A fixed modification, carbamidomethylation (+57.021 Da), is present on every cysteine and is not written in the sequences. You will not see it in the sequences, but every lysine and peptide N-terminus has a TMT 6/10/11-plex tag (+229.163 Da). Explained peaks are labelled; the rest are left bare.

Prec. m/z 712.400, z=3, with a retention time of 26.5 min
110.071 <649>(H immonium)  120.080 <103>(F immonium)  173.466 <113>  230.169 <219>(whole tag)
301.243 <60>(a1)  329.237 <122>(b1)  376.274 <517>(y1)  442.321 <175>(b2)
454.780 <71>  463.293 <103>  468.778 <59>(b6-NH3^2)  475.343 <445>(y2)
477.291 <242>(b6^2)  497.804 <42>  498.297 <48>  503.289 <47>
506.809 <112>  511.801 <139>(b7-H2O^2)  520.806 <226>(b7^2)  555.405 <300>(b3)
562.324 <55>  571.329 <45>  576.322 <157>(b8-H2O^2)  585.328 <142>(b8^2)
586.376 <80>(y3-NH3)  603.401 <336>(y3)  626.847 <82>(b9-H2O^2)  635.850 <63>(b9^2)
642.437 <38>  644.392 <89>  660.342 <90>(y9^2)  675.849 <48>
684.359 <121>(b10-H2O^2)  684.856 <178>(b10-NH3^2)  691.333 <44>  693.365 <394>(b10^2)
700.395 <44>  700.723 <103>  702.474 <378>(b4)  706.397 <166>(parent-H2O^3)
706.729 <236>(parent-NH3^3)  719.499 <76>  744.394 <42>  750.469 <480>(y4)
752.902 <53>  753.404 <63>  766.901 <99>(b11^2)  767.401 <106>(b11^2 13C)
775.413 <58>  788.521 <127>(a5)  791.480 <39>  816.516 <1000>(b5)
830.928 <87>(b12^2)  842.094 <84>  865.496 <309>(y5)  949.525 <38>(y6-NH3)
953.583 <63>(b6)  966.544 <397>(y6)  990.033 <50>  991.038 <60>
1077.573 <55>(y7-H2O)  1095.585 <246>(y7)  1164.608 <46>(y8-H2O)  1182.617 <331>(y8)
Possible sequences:
- VLLFNHSETDFQVK (confidence 99%)
Calculated mass: 2134.1828 Da
Explained intensity: 86%
Protein: Deoxyuridine 5'-triphosphate nucleotidohydrolase (CTHT_0061030, G0SF72)
Protein positions: 141-154
Species: Chaetomium thermophilum
Precursor neutral mass: 2134.178 Da
Residues the ladder does not order: none

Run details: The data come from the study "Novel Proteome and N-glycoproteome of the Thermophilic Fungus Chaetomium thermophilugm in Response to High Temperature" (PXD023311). The sample was prepared from Thermochaetoides thermophila. Conditions of this sample: strain: CGMCC 3.17990; material: mycelium; medium: CCM medium; time: 3 days growth; temperature: 30, 50 and 55 °C mixed in one TMT set; fraction: 11. Proteolysis was carried out with trypsin. Acquired on Q Exactive Plus with HCD.